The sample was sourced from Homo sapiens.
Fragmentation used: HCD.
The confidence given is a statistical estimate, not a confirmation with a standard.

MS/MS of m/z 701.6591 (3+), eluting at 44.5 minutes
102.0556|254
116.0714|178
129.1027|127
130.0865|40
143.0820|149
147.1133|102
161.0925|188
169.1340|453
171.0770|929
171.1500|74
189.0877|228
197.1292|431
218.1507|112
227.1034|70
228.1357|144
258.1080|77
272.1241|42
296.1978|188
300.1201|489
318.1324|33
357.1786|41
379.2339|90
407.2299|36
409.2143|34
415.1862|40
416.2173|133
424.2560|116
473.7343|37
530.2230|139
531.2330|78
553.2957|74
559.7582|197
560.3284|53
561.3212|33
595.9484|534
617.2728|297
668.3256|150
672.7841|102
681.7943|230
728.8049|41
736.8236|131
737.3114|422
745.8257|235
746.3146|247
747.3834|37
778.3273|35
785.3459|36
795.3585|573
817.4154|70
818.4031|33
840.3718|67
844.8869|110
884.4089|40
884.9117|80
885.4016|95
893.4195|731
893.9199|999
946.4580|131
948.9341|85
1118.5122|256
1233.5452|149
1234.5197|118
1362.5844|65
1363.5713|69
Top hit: STEPVVQEN[Deamidated]GDEAGEGREAK (very high)
Mods: deamidation on N9
Molecular formula: C84H135N25O38
Monoisotopic mass: 2101.9400 Da
Precursor error: +7.4 ppm
Explained intensity: 84%
Protein match: Vigilin (HDLBP, Q00341)
Location: 919-938
Taxon: Homo sapiens
Observed mass: 2101.955 Da
Order taken from the database: S1-T2, G10-D11, A13-E18
Annotation:
102.0556|254 = E immonium
116.0714|178 = ?
129.1027|127 = y1-H2O
130.0865|40 = y1-NH3
143.0820|149 = ?
147.1133|102 = y1
161.0925|188 = a2
169.1340|453 = internal PV-CO
171.0770|929 = b2-H2O
171.1500|74 = ?
189.0877|228 = b2
197.1292|431 = internal PV
218.1507|112 = y2
227.1034|70 = internal EP
228.1357|144 = internal VQ
258.1080|77 = internal QE
272.1241|42 = ?
296.1978|188 = internal PVV
300.1201|489 = b3-H2O
318.1324|33 = b3
357.1786|41 = internal VQE
379.2339|90 = ?
407.2299|36 = ?
409.2143|34 = y8++
415.1862|40 = b4
416.2173|133 = ?
424.2560|116 = internal PVVQ
473.7343|37 = y9++
530.2230|139 = ?
531.2330|78 = ?
553.2957|74 = ?
559.7582|197 = y11++
560.3284|53 = ?
561.3212|33 = ?
595.9484|534 = y17+++
617.2728|297 = y12++
668.3256|150 = internal PVVQEN[Deamidated]
672.7841|102 = y13-H2O++
681.7943|230 = y13++
728.8049|41 = ?
736.8236|131 = y14-H2O++
737.3114|422 = y14-NH3++
745.8257|235 = y14++
746.3146|247 = ?
747.3834|37 = ?
778.3273|35 = ?
785.3459|36 = ?
795.3585|573 = y15++
817.4154|70 = y8
818.4031|33 = ?
840.3718|67 = ?
844.8869|110 = y16++
884.4089|40 = y17-H2O++
884.9117|80 = y17-NH3++
885.4016|95 = ?
893.4195|731 = y17++
893.9199|999 = y17++ M+1
946.4580|131 = y9
948.9341|85 = y18-H2O++
1118.5122|256 = y11
1233.5452|149 = y12
1234.5197|118 = ?
1362.5844|65 = y13
1363.5713|69 = ?